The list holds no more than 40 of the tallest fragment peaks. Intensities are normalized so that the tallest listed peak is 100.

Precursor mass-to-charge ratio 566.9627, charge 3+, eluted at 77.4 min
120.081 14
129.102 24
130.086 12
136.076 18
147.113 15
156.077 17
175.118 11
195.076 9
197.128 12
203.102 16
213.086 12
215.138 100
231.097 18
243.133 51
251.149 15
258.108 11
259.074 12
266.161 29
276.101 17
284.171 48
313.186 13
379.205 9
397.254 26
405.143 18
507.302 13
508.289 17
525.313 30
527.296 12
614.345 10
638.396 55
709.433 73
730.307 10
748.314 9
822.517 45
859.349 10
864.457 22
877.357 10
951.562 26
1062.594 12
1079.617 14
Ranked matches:
#1 LETEM(+15.99)QELAIQLHK [very high, 99%]
Monoisotopic mass: 1697.8658 Da
Precursor mass error: +0.3 ppm
Cleavages seen: 10 of 13
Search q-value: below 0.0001
Species: Mus musculus
Observed mass: 1697.866 Da
Order not shown by the fragments: L1-E2, T3-M5
Interpreted peaks:
120.081 14 none
129.102 24 y1-H2O
130.086 12 y1-NH3
136.076 18 none
147.113 15 y1
156.077 17 none
175.118 11 none
195.076 9 none
197.128 12 none
203.102 16 internal-ET-CO
213.086 12 internal-ET-H2O
215.138 100 a2
231.097 18 internal-ET
243.133 51 b2
251.149 15 internal-LH
258.108 11 internal-QE
259.074 12 none
266.161 29 y2-H2O
276.101 17 internal-M(+15.99)Q
284.171 48 y2
313.186 13 internal-AIQ
379.205 9 internal-QLH
397.254 26 y3
405.143 18 internal-EM(+15.99)Q
507.302 13 y4-H2O
508.289 17 y4-NH3
525.313 30 y4
527.296 12 none
614.345 10 none
638.396 55 y5
709.433 73 y6
730.307 10 b6-H2O
748.314 9 b6
822.517 45 y7
859.349 10 b7-H2O
864.457 22 none
877.357 10 b7
951.562 26 y8
1062.594 12 y9-NH3
1079.617 14 y9

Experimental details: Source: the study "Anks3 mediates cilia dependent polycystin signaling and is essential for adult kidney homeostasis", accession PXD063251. The sample comes from Mus musculus. The protein sample was treated with trypsin for digestion. Tandem mass spectra were obtained on Q Exactive Plus.